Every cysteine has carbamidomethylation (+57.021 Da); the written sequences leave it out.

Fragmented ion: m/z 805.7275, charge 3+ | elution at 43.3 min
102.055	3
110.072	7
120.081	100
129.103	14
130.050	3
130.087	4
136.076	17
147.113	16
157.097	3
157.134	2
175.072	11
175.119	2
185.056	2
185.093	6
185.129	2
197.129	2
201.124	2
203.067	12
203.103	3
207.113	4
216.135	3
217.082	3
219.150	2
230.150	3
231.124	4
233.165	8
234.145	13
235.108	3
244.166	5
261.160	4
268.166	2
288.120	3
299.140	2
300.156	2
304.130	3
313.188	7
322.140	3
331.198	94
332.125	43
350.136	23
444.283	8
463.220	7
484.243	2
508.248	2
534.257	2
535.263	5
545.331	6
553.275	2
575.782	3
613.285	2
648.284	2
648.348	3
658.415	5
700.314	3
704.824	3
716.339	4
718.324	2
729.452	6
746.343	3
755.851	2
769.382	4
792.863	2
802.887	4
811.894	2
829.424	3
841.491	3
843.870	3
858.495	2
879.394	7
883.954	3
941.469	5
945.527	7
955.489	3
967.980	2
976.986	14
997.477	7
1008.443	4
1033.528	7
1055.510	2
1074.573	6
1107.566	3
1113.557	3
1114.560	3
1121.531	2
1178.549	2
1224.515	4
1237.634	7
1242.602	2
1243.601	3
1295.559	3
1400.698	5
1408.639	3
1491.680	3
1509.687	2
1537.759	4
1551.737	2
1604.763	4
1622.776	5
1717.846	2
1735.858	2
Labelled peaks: 120.081: imm F, 331.198: y3, 332.125: b3-H2O, 350.136: b3, 136.076: imm Y, 147.113: y1, 129.103: y1-H2O, 976.986: y17++, 234.145: y2, 203.067: b2, 175.072: a2, 233.165: internal-FL-CO, 444.283: y4, 997.477: b9-H2O, 1237.634: y11, 110.072: imm H, 945.527: y9, 879.394: b15++, 463.220: b4, 1033.528: y18++, 313.188: y3-H2O, 729.452: y7, 185.093: internal-PS, 545.331: y5, 1074.573: y10, 1400.698: y12, 941.469: y16++, 658.415: y6, 130.087: y1-NH3, 769.382: y13++, 207.113: internal-SF-CO, 261.160: internal-FL, 1537.759: y13, 102.055: imm E, 216.135: y2-H2O, 883.954: y15++, 157.097: y3-H2O++, 288.120: internal-ADT, 235.108: internal-SF, 217.082: internal-DT, 322.140: a3, 843.870: b14++, 230.150: internal-TK, 508.248: b9++, 534.257: b5, 185.056: b2-H2O, 1178.549: b10, 858.495: y8, 157.134: internal-LA-CO, 185.129: internal-LA, 967.980: y17-H2O++, 300.156: internal-LAD
Candidate: DSFLADTKHYYESEALTIPSK (0.99)
Calculated monoisotopic mass: 2414.1642 Da | Explained intensity: 80% | Bonds covered: 18 of 20

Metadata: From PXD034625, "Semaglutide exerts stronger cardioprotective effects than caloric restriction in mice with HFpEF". The origin of the sample is Mus musculus. Recorded for this sample: material: blood plasma. Proteolysis was carried out with trypsin. MS2 fragmentation method: HCD.